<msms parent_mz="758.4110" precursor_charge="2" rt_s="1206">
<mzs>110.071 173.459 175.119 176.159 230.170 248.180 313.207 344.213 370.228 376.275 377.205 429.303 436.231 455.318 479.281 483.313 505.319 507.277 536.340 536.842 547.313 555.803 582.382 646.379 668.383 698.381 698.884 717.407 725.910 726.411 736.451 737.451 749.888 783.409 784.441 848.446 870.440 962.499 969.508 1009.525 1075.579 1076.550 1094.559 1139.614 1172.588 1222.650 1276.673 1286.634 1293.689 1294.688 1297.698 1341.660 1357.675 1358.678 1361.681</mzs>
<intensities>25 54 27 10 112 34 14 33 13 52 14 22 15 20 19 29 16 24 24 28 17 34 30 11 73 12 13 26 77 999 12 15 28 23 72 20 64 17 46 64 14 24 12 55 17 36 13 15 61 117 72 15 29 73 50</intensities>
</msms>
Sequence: [+229.1629]-M[+15.9949]GIVSDYEK[+229.1629]
ID confidence: 0.90
Monoisotopic mass: 1514.8056 Da
Matched intensity: 58%
From protein: Ubiquitin-like modifier-activating enzyme 5 (UBA5, Q9GZZ9)
Protein positions: 62-70
Organism: Homo sapiens
Order not shown by the fragments: G2-I3
Fragment ions: 230.170 whole tag, 370.228 b2-CH4SO, 376.275 y1, 377.205 b1, 483.313 b3-CH4SO, 505.319 y2, 547.313 b3, 582.382 b4-CH4SO, 646.379 b4, 668.383 y3, 726.411 precursor-CH4SO++, 783.409 y4, 784.441 b6-CH4SO, 870.440 y5, 969.508 y6, 1076.550 b8-CH4SO, 1139.614 y8
Another precursor seems to contribute: [+229.1629]-NYPIMNLHER (2+), giving 175.119 y1, 507.277 b2, 962.499 b6, 1009.525 y8, 1075.579 b7, 1172.588 y9

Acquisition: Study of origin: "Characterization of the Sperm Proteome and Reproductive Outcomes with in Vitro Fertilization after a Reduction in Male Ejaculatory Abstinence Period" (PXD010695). Sample source (organism): Homo sapiens. Sperm proteins digested with trypsin; label-free LC-MS/MS proteomics and analysis of lysine modifications (trimethyl, butyryl, propionyl, malonyl). Experimental condition: material: sperm from semen; clinical group: normal. Protein cleavage by trypsin. Fragmentation by HCD; spectra measured on Orbitrap Fusion.